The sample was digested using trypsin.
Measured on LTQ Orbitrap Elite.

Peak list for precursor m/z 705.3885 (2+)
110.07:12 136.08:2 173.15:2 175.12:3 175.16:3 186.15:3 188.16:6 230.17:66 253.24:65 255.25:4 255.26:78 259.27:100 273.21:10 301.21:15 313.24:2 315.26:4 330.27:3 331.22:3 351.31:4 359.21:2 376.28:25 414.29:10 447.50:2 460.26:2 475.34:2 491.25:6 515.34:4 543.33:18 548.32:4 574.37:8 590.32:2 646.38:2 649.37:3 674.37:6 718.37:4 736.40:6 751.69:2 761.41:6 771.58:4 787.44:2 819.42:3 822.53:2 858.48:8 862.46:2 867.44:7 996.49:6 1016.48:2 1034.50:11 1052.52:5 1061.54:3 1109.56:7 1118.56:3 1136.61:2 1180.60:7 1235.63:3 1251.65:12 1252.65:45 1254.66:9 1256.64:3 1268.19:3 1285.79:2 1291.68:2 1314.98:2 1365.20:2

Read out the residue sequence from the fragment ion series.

Precursor m/z 705.3885 at 2+ works out to 1408.762 Da neutral mass.

y ions: C-terminus first, starting mass water plus a proton (19.018):
y1 376.28: +357.26 = K(+229.16)
y3 548.32: +172.04 = a gap, perhaps D + G
y4 649.37: +101.05 = T
y5 736.40: +87.03 = S
y6 867.44: +131.04 = M
y7 996.49: +129.05 = E
Step from the final y ion to the whole peptide (MH+): 413.28 = a gap, perhaps A + L/I, after taking off the terminal +229.16

b series read N-terminus first; origin at a proton (1.007):
b1 301.21: +300.20 = A with the terminal +229.16
b2 414.29: +113.08 = L/I
b3 543.33: +129.04 = E
b4 674.37: +131.04 = M
b5 761.41: +87.04 = S
b6 862.46: +101.05 = T
b8 1034.50: +172.04 = a gap, perhaps D + G
Delta mass, final b ion to full peptide (MH+ minus water): 357.26 = K(+229.16)

Reading, N- to C-terminus: [TMT6plex]-ALEMST(172.04 Da)K[TMT6plex] (unresolved stretches are given as masses). L = Leu or Ile.

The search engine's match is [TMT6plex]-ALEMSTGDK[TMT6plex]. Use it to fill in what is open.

172.04 = GD (calculated 172.048)
Calculated mass 1408.764 Da; observed 1408.762 Da.

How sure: very strong, 99%
Ions assigned:
intact tag 230.17
a1 273.21
b1 301.21
y1 376.28
b2 414.29
a3 515.34
b3 543.33
y3 548.32
a4 646.38
y4 649.37
b4 674.37
y5 736.40
b5 761.41
b6 862.46
y6 867.44
y7 996.49
b8-H2O 1016.48
b8 1034.50